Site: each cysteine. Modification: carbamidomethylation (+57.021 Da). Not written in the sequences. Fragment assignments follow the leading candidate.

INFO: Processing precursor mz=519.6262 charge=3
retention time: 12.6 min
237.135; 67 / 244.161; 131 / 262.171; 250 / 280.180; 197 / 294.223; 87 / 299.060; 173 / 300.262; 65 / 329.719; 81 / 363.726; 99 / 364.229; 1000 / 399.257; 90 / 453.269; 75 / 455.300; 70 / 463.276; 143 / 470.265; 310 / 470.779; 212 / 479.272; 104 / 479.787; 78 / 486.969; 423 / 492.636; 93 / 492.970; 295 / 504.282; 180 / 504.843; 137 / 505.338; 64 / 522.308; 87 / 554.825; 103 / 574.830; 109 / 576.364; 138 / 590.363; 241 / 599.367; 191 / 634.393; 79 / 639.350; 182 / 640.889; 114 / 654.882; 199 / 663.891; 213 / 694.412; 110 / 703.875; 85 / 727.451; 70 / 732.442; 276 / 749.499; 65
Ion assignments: y2+ 280.180; y4+ 522.308; y6+ 732.442; b2+ 237.135; b3+ 399.257; b5++ 329.719; b9++ 574.830; b10++ 639.350; b11++ 703.875; y2-H2O+ 262.171; b6-H3PO4+ 727.451; b6-H3PO4++ 364.229; b10-H3PO4++ 590.363; b11-H3PO4++ 654.882; prec-H3PO4+++ 486.969; internal PILE 453.269
Likeliest peptide: VHR(+6.02)PR(+6.02)S(+79.97)PILEEK(+4.03)
Certainty: confident, 99%
PTMs: a heavy SILAC label on R3, a heavy SILAC label on R5, phosphorylation on S6 and a SILAC label on K12
Theoretical neutral mass: 1555.8576 Da
Precursor error: -0.6 ppm
Matched intensity: 51%
Bonds covered: 8 of 11
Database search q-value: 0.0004
Protein match: Nucleosome-remodeling factor subunit BPTF (BPTF, Q12830)
Location: 211-222
Taxon: Homo sapiens
Precursor neutral mass: 1555.857 Da
Residues the ladder does not order: V1-H2, P4-R5, P7-I8

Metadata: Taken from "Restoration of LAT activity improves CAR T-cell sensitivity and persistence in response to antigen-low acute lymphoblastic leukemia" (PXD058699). Material from Homo sapiens was analysed. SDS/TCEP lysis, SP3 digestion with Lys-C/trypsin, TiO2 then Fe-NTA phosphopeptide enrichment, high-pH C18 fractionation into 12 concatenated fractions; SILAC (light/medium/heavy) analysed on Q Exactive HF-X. Experimental condition: strain: Jurkat (CD22BBz CAR clone) co-incubated with NALM6; material: cells; time: 15 min co-incubation; extract: phosphopeptides (TiO2 and Fe-NTA enrichment); fraction: high pH fraction 5. The peptides come from proteins digested with trypsin. Precursors were fragmented using HCD; instrument: Q Exactive HF-X.